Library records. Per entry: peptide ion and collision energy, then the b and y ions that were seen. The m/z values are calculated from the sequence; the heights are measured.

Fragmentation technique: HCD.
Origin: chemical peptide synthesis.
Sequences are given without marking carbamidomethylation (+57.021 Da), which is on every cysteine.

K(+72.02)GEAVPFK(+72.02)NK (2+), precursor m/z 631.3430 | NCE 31
> 147.11,53 = y1
> 258.14,71 = b2
> 261.16,40 = y2
> 387.19,63 = b3
> 458.22,93 = b4
> 461.27,18 = y3
> 531.28,6 = y9++
> 557.29,19 = b5
> 558.29,8 = b9++
> 608.34,13 = y4
> 705.39,100 = y5
> 804.46,16 = y6
> 875.50,13 = y7
> 1001.53,1 = b8
> 1004.54,5 = y8
> 1061.56,4 = y9

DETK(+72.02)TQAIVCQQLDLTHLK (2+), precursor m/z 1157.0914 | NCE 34
> 147.11,47 = y1
> 245.08,94 = b2
> 397.26,100 = y3
> 498.30,49 = y4
> 611.39,62 = y5
> 726.41,65 = y6
> 839.50,45 = y7
> 846.38,65 = b7

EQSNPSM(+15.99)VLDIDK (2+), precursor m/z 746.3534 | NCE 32
> 147.11,68 = y1
> 258.11,55 = b2
> 262.14,44 = y2
> 345.14,6 = b3
> 375.22,24 = y3
> 425.22,7 = y7++
> 490.25,16 = y4
> 517.27,40 = y9++
> 574.29,25 = y10++
> 681.83,3 = y12++
> 702.40,96 = y6
> 849.44,6 = y7
> 936.47,47 = y8
> 1002.46,4 = b9
> 1033.52,100 = y9
> 1147.57,21 = y10
> 1230.57,4 = b11
> 1234.60,16 = y11

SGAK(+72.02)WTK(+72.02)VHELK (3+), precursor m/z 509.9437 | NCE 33
> 145.06,96 = b2
> 147.11,65 = y1
> 216.10,28 = b3
> 260.20,62 = y2
> 263.65,8 = y4++
> 313.19,4 = y5++
> 389.24,27 = y3
> 413.25,13 = y6++
> 416.21,28 = b4
> 463.77,34 = y7++
> 526.30,80 = y4
> 556.81,65 = y8++
> 602.29,13 = b5
> 625.37,62 = y5
> 656.87,50 = y9++
> 692.39,9 = y10++
> 703.34,7 = b6
> 720.90,7 = y11++
> 825.48,60 = y6
> 926.53,100 = y7
> 1112.61,64 = y8

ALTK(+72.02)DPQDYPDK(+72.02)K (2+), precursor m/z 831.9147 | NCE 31
> 147.11,21 = y1
> 185.13,16 = b2
> 286.18,17 = b3
> 347.23,34 = y2
> 462.26,8 = y3
> 483.23,15 = y7++
> 486.29,12 = b4
> 531.76,5 = y8++
> 559.31,81 = y4
> 589.27,14 = y9++
> 601.32,15 = b5
> 722.37,54 = y5
> 739.85,3 = y11++
> 796.40,4 = y12++
> 837.40,28 = y6
> 1062.51,100 = y8
> 1177.54,41 = y9
> 1316.60,1 = b11
> 1377.65,8 = y10
> 1478.70,12 = y11

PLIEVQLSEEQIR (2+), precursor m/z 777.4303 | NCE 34
> 175.12,37 = y1
> 211.14,100 = b2
> 288.20,7 = y2
> 324.23,26 = b3
> 416.26,11 = y3
> 453.27,43 = b4
> 545.30,10 = y4
> 552.34,9 = b5
> 674.35,10 = y5
> 680.40,7 = b6
> 761.38,45 = y6
> 874.46,44 = y7
> 1002.52,70 = y8
> 1101.59,60 = y9
> 1138.60,5 = b10
> 1230.63,71 = y10
> 1343.72,54 = y11
> 1456.80,12 = y12

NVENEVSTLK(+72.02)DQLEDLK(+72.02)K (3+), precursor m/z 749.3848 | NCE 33
> 147.11,93 = y1
> 214.12,47 = b2
> 343.16,20 = b3
> 347.23,71 = y2
> 575.34,37 = y4
> 586.25,22 = b5
> 685.32,24 = b6
> 704.38,61 = y5
> 817.47,28 = y6
> 1060.55,100 = y8
> 1260.67,47 = y9

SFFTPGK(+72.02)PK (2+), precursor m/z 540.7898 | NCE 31
> 147.11,15 = y1
> 235.11,74 = b2
> 244.17,51 = y2
> 299.68,18 = y5++
> 350.21,6 = y6++
> 382.18,16 = b3
> 444.28,4 = y3
> 501.30,8 = y4
> 580.28,2 = b5
> 598.36,100 = y5
> 699.40,36 = y6
> 837.41,1 = b7
> 846.47,24 = y7
> 993.54,1 = y8

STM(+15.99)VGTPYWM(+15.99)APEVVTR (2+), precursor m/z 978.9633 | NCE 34
> 175.12,33 = y1
> 189.09,7 = b2
> 276.17,22 = y2
> 336.12,46 = b3
> 375.24,28 = y3
> 435.19,14 = b4
> 474.30,21 = y4
> 492.21,6 = b5
> 552.78,4 = y9++
> 593.26,6 = b6
> 603.35,33 = y5
> 682.84,18 = y11++
> 700.40,75 = y6
> 733.36,6 = y12++
> 771.44,62 = y7
> 918.47,28 = y8
> 1104.55,39 = y9
> 1267.61,16 = y10
> 1364.67,100 = y11
> 1465.71,11 = y12
> 1522.74,22 = y13

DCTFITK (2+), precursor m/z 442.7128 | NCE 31
> 147.11,51 = y1
> 248.16,100 = y2
> 254.66,2 = y4++
> 276.06,29 = b2
> 361.24,36 = y3
> 377.11,11 = b3
> 385.20,11 = y6++
> 508.31,45 = y4
> 524.18,2 = b4
> 609.36,91 = y5
> 637.27,1 = b5
> 738.31,1 = b6
> 769.39,5 = y6

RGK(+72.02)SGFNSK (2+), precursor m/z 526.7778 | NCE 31
> 147.11,85 = y1
> 214.13,2 = b2
> 234.14,100 = y2
> 279.65,3 = b5++
> 348.19,26 = y3
> 353.19,5 = b6++
> 410.21,9 = b7++
> 414.25,18 = b3
> 420.22,1 = y7++
> 453.73,21 = b8++
> 495.26,5 = y4
> 501.28,14 = b4
> 552.28,5 = y5
> 558.30,40 = b5
> 639.31,6 = y6
> 705.37,77 = b6
> 819.41,99 = b7
> 839.43,1 = y7
> 896.45,7 = y8
> 906.44,50 = b8